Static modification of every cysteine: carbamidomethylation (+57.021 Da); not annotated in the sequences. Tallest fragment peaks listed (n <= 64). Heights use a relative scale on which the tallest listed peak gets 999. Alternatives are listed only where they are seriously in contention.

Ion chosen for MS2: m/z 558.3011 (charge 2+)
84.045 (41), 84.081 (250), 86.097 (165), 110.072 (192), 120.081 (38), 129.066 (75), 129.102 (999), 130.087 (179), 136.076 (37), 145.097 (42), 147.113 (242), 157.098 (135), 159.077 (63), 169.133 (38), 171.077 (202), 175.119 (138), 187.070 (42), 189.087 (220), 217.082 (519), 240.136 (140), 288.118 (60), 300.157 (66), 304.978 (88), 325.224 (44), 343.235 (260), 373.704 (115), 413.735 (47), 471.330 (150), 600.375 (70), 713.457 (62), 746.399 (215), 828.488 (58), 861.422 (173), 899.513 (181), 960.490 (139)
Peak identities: 147.113 = y(1) | 343.235 = y(3) | 471.330 = y(4) | 600.375 = y(5) | 713.457 = y(6) | 828.488 = y(7) | 899.513 = y(8) | 217.082 = b(2) | 288.118 = b(3) | 129.102 = y(1)-H2O | 130.087 = y(1)-NH3 | 325.224 = y(3)-H2O | 189.087 = a(2) | 300.157 = ADL internal | 84.045 = imm. E-H2O | 84.081 = imm. K-NH3 | 86.097 = imm. L/I
ID: TDADLEKPVK
Posterior probability: 99%
Alternative assignments: none found
Molecular formula: C48H82N12O18
Calculated monoisotopic mass: 1114.5870 Da
Cleavages seen: 7 of 9
Order not fixed by the main ion series: T1-D2, P8-V9

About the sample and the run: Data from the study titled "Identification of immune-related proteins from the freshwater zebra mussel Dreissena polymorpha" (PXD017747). The biological source of the sample is Dreissena polymorpha. Protein digestion was performed with trypsin. What were the spectra measured on? Q Exactive HF.